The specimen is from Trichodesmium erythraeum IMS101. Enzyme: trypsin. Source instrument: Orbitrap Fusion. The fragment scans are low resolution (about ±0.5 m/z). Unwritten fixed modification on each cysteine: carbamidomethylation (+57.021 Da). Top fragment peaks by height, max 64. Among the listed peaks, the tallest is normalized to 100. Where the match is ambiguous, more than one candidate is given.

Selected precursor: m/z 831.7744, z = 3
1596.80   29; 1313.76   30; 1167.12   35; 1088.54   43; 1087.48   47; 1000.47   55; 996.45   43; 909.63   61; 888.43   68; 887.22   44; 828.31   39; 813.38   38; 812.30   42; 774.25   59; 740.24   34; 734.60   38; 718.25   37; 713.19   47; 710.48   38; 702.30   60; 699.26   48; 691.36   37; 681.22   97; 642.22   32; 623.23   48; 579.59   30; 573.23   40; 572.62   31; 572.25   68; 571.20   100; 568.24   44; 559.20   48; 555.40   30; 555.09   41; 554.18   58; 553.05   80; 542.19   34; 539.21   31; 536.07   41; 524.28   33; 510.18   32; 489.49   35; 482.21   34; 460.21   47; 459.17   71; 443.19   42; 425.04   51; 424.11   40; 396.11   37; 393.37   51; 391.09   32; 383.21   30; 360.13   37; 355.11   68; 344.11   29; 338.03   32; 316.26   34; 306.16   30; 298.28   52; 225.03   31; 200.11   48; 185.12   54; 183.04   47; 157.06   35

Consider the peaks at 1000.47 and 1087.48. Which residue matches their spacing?
The interval measures 87.01 and matches serine (S), residue mass 87.03.

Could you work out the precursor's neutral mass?
Take the m/z, subtract 1.00728, multiply what remains by 3, and you get 2492.301 Da.

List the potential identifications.
[-17.0265]-QDQDTQIALSPLISLADEIAQIK
Confidence: 99%

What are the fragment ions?
459.17 y4+ | 572.25 y5+ | 1000.47 y9+ | 1087.48 y10+ | 1313.76 y12+ | 355.11 b3+ | 571.20 b5+ | 699.26 b6+ | 812.30 b7+ | 996.45 b9+

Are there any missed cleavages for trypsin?
No missed cleavages.

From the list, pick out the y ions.
y4, y5, y9, y10 and y12.

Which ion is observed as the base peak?
At m/z 571.20: b5+, corresponding to the first 5 residues (QDQDT), charge 1+.

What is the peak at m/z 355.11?
m/z: 355.11 | Ion: b3+ | Description: the first 3 residues (QDQ), charge 1+